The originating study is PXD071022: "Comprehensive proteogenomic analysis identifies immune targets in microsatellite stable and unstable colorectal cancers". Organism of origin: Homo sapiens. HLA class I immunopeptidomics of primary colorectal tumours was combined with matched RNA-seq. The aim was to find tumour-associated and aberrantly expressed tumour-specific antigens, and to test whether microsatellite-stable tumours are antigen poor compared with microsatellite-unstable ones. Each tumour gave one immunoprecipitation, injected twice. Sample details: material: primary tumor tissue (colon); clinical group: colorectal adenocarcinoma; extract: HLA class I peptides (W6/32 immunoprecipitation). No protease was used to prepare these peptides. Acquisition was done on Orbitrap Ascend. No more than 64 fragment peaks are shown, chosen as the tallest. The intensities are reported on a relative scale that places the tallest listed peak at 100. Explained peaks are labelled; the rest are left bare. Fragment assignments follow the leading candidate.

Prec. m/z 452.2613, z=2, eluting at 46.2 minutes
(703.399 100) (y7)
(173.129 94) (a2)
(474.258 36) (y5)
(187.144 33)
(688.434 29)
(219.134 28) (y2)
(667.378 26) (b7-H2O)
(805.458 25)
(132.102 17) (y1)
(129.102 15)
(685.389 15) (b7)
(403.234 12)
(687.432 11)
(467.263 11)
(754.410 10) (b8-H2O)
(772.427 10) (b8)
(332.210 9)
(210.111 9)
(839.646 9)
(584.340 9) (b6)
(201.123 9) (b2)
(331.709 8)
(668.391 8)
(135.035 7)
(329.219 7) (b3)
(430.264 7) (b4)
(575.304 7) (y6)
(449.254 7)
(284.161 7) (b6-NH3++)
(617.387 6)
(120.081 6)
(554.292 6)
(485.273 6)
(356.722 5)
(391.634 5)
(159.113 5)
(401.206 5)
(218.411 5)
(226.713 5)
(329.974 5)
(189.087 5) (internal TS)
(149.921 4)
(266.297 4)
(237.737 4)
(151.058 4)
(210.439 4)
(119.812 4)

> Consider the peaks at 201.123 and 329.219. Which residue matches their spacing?
Gap 128.096: lysine (K), residue mass 128.095.

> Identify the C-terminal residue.
Residue: leucine or isoleucine (L/I).

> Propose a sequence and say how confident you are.
SLKTPGTSL [firm, 99%]

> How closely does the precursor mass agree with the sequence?
The theoretical m/z is 452.2609, which gives an error of +0.8 ppm.